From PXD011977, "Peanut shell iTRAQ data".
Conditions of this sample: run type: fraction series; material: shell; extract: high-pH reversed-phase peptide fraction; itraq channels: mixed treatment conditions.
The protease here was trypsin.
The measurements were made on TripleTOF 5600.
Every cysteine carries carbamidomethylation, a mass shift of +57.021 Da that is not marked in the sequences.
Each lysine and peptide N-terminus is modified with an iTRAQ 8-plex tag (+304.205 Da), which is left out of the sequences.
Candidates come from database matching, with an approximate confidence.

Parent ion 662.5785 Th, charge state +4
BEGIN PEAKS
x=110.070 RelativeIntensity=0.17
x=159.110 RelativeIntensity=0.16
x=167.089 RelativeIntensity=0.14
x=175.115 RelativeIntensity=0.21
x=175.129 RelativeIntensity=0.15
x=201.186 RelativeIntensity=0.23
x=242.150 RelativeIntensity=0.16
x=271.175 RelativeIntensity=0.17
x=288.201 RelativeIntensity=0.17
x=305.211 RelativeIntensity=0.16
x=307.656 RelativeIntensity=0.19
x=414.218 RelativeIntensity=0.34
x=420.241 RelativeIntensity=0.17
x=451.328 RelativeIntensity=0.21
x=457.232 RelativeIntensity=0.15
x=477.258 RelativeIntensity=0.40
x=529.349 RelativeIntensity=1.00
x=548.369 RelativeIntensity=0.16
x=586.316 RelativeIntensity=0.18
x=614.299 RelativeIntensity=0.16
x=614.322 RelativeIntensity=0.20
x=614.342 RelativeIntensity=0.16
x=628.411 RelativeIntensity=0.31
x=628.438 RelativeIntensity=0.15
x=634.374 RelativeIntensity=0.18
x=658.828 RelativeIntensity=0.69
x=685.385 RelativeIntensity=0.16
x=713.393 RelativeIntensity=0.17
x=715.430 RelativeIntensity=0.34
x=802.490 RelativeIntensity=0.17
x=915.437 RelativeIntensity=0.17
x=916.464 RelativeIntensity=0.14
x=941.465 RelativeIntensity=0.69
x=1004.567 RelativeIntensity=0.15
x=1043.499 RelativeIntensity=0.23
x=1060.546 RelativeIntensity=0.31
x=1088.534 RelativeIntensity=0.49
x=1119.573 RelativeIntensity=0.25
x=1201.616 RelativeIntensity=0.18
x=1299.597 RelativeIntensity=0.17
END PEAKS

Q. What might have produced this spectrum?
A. DGHVNNFLDVLDDSSSVGALLR - 99%

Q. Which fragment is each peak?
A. 288.201 y2+; 529.349 y5+; 628.411 y6+; 802.490 y8+; 1119.573 y11+; 420.241 b1+; 477.258 b2+; 614.322 b3+; 713.393 b4+; 414.218 b5++; 941.465 b6+; 1088.534 b7+; 1201.616 b8+; 658.828 b9++; 271.175 y2-NH3+; 586.316 a3+; 1060.546 a7+; 242.150 internal-GAL; 110.070 immonium H; 305.211 tag ion

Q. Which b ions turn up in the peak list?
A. b1, b2, b3, b4, b5, b6, b7, b8 and b9.